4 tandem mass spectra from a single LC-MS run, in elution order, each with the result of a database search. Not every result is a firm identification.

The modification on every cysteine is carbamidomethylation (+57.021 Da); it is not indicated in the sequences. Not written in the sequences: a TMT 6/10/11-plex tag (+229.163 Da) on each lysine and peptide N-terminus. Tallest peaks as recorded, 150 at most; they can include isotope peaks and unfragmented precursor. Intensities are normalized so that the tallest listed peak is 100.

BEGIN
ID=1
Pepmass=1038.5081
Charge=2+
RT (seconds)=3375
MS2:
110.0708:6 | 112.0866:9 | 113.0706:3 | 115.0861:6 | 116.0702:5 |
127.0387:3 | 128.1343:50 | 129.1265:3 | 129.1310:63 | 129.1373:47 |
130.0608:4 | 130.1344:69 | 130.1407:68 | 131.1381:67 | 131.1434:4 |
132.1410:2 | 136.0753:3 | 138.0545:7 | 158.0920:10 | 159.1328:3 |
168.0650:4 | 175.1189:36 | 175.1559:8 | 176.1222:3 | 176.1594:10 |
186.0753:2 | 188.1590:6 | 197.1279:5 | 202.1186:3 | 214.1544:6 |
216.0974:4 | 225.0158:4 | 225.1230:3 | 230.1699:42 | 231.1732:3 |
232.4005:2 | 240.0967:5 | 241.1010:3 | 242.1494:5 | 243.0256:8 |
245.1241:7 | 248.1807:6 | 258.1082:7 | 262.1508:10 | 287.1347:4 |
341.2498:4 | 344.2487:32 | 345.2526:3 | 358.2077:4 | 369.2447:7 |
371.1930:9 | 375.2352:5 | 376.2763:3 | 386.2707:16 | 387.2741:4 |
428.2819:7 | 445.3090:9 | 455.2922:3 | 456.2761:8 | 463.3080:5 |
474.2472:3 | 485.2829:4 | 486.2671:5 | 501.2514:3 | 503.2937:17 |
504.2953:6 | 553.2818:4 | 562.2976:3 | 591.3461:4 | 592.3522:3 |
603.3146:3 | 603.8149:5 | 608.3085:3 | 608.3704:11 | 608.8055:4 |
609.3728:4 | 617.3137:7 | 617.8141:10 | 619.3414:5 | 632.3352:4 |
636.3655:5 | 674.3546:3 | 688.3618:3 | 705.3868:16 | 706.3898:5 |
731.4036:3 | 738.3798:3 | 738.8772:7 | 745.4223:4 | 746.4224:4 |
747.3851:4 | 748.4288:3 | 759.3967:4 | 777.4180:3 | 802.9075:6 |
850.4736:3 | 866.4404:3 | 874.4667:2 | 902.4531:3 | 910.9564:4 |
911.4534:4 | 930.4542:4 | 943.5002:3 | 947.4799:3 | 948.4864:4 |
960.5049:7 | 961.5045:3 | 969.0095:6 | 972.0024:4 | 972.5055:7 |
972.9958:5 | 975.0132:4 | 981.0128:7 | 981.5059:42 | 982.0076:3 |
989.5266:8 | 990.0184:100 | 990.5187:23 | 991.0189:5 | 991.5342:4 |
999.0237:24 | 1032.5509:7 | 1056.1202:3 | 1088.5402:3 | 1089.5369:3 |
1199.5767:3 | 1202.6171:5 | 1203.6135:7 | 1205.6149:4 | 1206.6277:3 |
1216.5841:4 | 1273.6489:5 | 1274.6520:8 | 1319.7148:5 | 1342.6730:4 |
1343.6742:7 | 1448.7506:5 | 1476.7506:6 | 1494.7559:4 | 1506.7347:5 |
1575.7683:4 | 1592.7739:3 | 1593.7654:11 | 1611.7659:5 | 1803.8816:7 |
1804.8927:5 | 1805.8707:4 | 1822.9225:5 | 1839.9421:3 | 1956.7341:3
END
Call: RSYS(+79.97)AGNASQLEQLSR, probability 0.99
Interpreted peaks: 112.0866 [imm(R-NH3)] | 128.1343 [reporter] | 129.1265 [reporter] | 129.1310 [reporter] | 129.1373 [reporter] | 130.1344 [reporter] | 130.1407 [reporter] | 131.1381 [reporter] | 131.1434 [reporter] | 132.1410 [reporter 13C] | 136.0753 [imm(Y)] | 158.0920 [y1-NH3] | 175.1189 [y1] | 176.1222 [y1 13C] | 230.1699 [intact tag] | 231.1732 [intact tag 13C] | 245.1241 [y2-NH3] | 262.1508 [y2] | 287.1347 [int ASQ] | 358.2077 [y3-NH3] | 371.1930 [int QLE] | 375.2352 [y3] | 386.2707 [b1] | 387.2741 [b1 13C] | 445.3090 [a2] | 455.2922 [b2-H2O] | 456.2761 [b2-NH3] | 485.2829 [y4-H2O] | 486.2671 [y4-NH3] | 503.2937 [y4] | 504.2953 [y4 13C] | 553.2818 [b9-H3PO4(2+)] | 608.3704 [a3] | 609.3728 [a3 13C] | 617.3137 [b10-H3PO4(2+)] | 617.8141 [b10-H3PO4(2+) 13C] | 619.3414 [b3-NH3] | 632.3352 [y5] | 636.3655 [b3] | 705.3868 [b4-H3PO4] | 706.3898 [b4-H3PO4 13C] | 738.3798 [b12-H3PO4(2+)] | 745.4223 [y6] | 960.5049 [y8] | 961.5045 [y8 13C] | 989.5266 [precursor-H3PO4(2+)] | 1202.6171 [y11] | 1273.6489 [y12] | 1342.6730 [y13-H3PO4] | 1343.6742 [y13-H3PO4 13C] | 1592.7739 [y15-H3PO4]

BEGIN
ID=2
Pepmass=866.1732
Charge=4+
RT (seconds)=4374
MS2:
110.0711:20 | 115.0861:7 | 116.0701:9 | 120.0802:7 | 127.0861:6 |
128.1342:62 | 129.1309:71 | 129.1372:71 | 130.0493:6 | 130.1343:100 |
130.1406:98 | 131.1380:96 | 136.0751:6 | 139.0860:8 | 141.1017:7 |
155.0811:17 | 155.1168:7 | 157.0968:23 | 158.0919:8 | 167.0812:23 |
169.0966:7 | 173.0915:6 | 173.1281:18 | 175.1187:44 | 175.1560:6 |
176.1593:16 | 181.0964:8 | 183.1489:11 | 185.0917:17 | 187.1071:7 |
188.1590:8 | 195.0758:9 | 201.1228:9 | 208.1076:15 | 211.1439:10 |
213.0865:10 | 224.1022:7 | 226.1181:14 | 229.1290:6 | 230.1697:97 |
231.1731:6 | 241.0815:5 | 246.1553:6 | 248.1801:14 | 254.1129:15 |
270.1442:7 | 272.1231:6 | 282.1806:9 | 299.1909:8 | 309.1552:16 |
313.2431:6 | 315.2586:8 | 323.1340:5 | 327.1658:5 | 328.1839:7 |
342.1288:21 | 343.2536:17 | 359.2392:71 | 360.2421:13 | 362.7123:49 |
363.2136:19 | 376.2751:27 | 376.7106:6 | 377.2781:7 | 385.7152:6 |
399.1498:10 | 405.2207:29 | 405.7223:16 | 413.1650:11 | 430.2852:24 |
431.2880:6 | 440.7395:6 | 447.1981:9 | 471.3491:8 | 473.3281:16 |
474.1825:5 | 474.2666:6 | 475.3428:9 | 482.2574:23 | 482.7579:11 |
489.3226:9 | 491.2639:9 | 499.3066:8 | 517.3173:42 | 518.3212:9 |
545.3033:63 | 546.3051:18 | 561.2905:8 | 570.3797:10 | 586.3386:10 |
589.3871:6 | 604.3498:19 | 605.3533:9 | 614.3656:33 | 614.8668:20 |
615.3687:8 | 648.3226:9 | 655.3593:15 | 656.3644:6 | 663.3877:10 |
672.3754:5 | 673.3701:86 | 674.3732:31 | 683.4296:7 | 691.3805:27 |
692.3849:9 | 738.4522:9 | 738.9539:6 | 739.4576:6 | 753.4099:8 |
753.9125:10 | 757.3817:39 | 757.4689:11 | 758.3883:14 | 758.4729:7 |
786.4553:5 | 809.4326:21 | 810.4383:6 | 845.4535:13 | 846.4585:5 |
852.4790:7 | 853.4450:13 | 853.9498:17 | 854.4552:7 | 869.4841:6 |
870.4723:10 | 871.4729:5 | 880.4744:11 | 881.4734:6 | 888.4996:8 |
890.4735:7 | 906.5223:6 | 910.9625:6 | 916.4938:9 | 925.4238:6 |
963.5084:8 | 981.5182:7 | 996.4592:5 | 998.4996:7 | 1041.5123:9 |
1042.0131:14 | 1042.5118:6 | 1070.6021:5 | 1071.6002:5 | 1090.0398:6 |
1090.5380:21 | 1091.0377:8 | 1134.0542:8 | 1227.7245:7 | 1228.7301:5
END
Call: LSSSSPGATVS(+79.97)PSSSDAEYDKLPDADLAR, probability 0.70; LSSSSPGAT(+79.97)VSPSSSDAEYDKLPDADLAR, probability 0.25
Localization is not certain.
Interpreted peaks under the best match: 127.0861 [int PG-CO] | 128.1342 [reporter] | 129.1309 [reporter] | 129.1372 [reporter] | 130.1343 [reporter] | 130.1406 [reporter] | 131.1380 [reporter] | 136.0751 [imm(Y)] | 155.0811 [int PG] | 157.0968 [int SP-CO] | 158.0919 [y1-NH3] | 167.0812 [int SP-H2O] | 173.0915 [int AT] | 173.1281 [int TV-CO] | 175.1187 [y1] | 183.1489 [int LP-CO] | 185.0917 [int SP] | 201.1228 [int TV] | 211.1439 [int LP] | 213.0865 [int PD] | 226.1181 [int PGA] | 229.1290 [y2-NH3] | 230.1697 [intact tag] | 231.1731 [intact tag 13C] | 246.1553 [y2] | 254.1129 [int SSP-H2O] | 272.1231 [int SSP] | 315.2586 [a1] | 327.1658 [int PGAT] | 343.2536 [b1] | 359.2392 [y3] | 360.2421 [y3 13C] | 399.1498 [int PDAD] | 430.2852 [b2] | 431.2880 [b2 13C] | 471.3491 [int KL] | 474.1825 [int PSSSD] | 474.2666 [y4] | 489.3226 [a3] | 499.3066 [b3-H2O] | 517.3173 [b3] | 518.3212 [b3 13C] | 545.3033 [y5] | 546.3051 [y5 13C] | 586.3386 [b4-H2O] | 604.3498 [b4] | 605.3533 [b4 13C] | 614.3656 [y9(2+)] | 614.8668 [y9(2+) 13C] | 615.3687 [y9(2+) 13C2] | 663.3877 [a5] | 673.3701 [b5-H2O] | 674.3732 [b5-H2O 13C] | 683.4296 [int DKLP] | 691.3805 [b5] | 692.3849 [b5 13C] | 753.4099 [y11(2+)] | 753.9125 [y11(2+) 13C] | 757.3817 [y7] | 758.3883 [y7 13C] | 845.4535 [b7] | 846.4585 [b7 13C] | 853.4450 [y13(2+)] | 853.9498 [y13(2+) 13C] | 854.4552 [y13(2+) 13C2] | 870.4723 [y8] | 871.4729 [y8 13C] | 888.4996 [a8] | 910.9625 [y14(2+)] | 916.4938 [b8] | 1041.5123 [y17(2+)] | 1042.0131 [y17(2+) 13C] | 1042.5118 [y17(2+) 13C2] | 1090.0398 [y18(2+)] | 1227.7245 [y9] | 1228.7301 [y9 13C]

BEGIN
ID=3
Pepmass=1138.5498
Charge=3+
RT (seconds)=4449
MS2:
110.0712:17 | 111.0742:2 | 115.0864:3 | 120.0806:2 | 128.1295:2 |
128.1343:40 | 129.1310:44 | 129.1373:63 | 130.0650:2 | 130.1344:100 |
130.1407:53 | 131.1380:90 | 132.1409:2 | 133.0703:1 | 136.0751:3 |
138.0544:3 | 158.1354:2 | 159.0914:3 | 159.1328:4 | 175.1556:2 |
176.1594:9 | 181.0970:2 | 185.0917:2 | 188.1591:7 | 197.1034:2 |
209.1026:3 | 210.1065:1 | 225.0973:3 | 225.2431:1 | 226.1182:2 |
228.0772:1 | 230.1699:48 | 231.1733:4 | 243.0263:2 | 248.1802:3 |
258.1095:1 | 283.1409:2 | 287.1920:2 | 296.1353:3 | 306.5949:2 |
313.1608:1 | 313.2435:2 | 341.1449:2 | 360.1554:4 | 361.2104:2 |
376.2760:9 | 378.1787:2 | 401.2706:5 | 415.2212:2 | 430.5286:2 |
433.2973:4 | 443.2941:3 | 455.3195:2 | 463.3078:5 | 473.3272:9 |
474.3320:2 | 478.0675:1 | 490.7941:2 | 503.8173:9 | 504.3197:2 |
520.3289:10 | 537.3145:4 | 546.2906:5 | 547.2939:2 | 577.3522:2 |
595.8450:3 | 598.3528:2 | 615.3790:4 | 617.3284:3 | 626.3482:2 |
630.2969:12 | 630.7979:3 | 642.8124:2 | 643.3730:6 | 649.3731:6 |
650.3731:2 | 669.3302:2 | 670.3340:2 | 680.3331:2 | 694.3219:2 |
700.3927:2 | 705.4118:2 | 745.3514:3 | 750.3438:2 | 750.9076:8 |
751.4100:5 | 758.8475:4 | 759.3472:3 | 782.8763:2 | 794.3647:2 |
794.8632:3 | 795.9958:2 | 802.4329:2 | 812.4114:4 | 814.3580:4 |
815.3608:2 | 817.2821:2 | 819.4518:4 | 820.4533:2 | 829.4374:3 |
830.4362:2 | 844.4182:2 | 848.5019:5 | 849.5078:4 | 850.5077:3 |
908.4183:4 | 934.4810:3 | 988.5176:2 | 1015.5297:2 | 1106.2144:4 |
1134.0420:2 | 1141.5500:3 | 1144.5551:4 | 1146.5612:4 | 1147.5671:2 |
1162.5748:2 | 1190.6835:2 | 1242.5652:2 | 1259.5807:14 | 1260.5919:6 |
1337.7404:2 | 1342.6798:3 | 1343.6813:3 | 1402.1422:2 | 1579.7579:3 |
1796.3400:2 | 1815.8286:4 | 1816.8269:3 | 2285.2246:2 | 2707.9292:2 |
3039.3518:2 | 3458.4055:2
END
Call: GRAEGEWEDQEALDYFS(+79.97)DKESGK, probability 0.90
Interpreted peaks: 120.0806 [imm(F)] | 128.1295 [reporter] | 128.1343 [reporter] | 129.1310 [reporter] | 129.1373 [reporter] | 130.1344 [reporter] | 130.1407 [reporter] | 131.1380 [reporter] | 132.1409 [reporter 13C] | 136.0751 [imm(Y)] | 159.0914 [imm(W)] | 230.1699 [intact tag] | 231.1733 [intact tag 13C] | 258.1095 [int AEG] | 287.1920 [b1] | 376.2760 [y1] | 415.2212 [b6(2+)] | 433.2973 [y2] | 443.2941 [b2] | 503.8173 [y5(2+)] | 504.3197 [y5(2+) 13C] | 520.3289 [y3] | 595.8450 [y7-H3PO4(2+)] | 615.3790 [a4] | 626.3482 [b4-NH3] | 630.2969 [b9(2+)] | 630.7979 [b9(2+) 13C] | 643.3730 [b4] | 649.3731 [y4] | 650.3731 [y4 13C] | 694.3219 [b10(2+)] | 700.3927 [b5] | 750.9076 [y9-H3PO4(2+)] | 751.4100 [y9-H3PO4(2+) 13C] | 758.8475 [b11(2+)] | 759.3472 [b11(2+) 13C] | 794.3647 [b12(2+)] | 794.8632 [b12(2+) 13C] | 812.4114 [b6-NH3] | 829.4374 [b6] | 830.4362 [b6 13C] | 908.4183 [b14(2+)] | 1144.5551 [b8] | 1190.6835 [y7-H3PO4] | 1242.5652 [b9-NH3] | 1259.5807 [b9] | 1260.5919 [b9 13C] | 1337.7404 [y8-H3PO4] | 1815.8286 [b14] | 1816.8269 [b14 13C]

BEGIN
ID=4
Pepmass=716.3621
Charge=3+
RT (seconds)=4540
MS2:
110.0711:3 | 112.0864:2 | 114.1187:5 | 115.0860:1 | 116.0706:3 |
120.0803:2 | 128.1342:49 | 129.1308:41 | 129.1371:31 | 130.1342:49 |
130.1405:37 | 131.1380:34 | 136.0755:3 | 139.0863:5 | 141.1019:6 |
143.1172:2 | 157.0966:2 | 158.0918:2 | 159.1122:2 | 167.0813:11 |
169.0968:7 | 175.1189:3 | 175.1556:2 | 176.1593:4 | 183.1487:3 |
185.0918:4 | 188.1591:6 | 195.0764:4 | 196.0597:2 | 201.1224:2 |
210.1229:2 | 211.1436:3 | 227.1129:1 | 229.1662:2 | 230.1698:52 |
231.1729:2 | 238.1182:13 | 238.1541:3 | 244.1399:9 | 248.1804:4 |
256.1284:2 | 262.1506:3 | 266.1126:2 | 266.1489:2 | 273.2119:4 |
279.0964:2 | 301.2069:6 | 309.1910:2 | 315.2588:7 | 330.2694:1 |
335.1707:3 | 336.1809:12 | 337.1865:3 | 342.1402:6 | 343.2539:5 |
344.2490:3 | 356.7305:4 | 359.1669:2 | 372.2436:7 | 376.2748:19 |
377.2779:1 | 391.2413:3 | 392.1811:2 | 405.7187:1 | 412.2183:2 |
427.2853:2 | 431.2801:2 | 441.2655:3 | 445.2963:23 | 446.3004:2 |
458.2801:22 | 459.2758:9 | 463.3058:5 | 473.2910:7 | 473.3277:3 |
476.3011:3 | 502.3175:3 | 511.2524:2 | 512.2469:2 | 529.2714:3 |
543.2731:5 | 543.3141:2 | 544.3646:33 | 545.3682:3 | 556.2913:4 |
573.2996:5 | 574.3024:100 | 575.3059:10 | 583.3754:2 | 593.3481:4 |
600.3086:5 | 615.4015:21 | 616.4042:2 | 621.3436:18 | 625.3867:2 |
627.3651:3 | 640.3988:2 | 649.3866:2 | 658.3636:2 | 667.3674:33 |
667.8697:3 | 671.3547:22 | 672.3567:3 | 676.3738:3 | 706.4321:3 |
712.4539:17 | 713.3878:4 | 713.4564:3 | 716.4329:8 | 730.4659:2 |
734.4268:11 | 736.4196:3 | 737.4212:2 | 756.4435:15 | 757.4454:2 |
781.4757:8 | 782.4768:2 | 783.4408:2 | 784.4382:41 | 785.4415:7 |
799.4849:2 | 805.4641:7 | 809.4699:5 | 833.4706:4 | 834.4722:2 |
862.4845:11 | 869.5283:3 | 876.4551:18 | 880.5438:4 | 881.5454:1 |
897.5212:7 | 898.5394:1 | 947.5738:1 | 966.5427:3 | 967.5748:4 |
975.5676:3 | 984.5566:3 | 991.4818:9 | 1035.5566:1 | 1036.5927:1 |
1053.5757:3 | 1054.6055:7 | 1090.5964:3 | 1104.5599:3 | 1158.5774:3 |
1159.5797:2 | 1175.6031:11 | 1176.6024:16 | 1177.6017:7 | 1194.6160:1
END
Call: AASDPLLSS(+79.97)VSPAVS(+79.97)K, probability 0.70; AASDPLLSSVS(+79.97)PAVS(+79.97)K, probability 0.20; AASDPLLS(+79.97)SVSPAVS(+79.97)K, probability 0.05
Localization is not certain.
Interpreted peaks under the best match: 128.1342 [reporter] | 129.1308 [reporter] | 129.1371 [reporter] | 130.1342 [reporter] | 130.1405 [reporter] | 131.1380 [reporter] | 141.1019 [int PA-CO] | 157.0966 [int SP-CO] | 167.0813 [int SP-H2O] | 169.0968 [int PA] | 183.1487 [int PL-CO] | 185.0918 [int SP] | 201.1224 [int LS] | 211.1436 [int PL] | 230.1698 [intact tag] | 231.1729 [intact tag 13C] | 238.1182 [int SPA-H2O] | 256.1284 [int SPA] | 273.2119 [a1] | 301.2069 [b1] | 344.2490 [a2] | 356.7305 [y5-H3PO4(2+)] | 372.2436 [b2] | 376.2748 [y1] | 377.2779 [y1 13C] | 405.7187 [y5(2+)] | 431.2801 [a3] | 441.2655 [b3-H2O] | 445.2963 [y2-H3PO4] | 446.3004 [y2-H3PO4 13C] | 459.2758 [b3] | 543.2731 [y2] | 544.3646 [y3-H3PO4] | 545.3682 [y3-H3PO4 13C] | 556.2913 [b4-H2O] | 574.3024 [b4] | 575.3059 [b4 13C] | 615.4015 [y4-H3PO4] | 616.4042 [y4-H3PO4 13C] | 671.3547 [b5] | 672.3567 [b5 13C] | 712.4539 [y5-H3PO4] | 713.4564 [y5-H3PO4 13C] | 756.4435 [a6] | 757.4454 [a6 13C] | 784.4382 [b6] | 785.4415 [b6 13C] | 799.4849 [y6-H3PO4] | 869.5283 [a7] | 897.5212 [b7] | 966.5427 [b8-H2O] | 984.5566 [b8] | 1053.5757 [b9-H3PO4]

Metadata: Sample: Homo sapiens. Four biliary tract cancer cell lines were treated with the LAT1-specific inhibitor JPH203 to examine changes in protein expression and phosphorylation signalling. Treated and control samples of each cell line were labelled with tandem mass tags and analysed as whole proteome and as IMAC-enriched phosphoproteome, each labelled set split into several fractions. Recorded for this sample: strain: KKU-100; material: biliary tract cancer cells; extract: IMAC phosphopeptide enrichment. The protease used was trypsin. The data come from Q Exactive.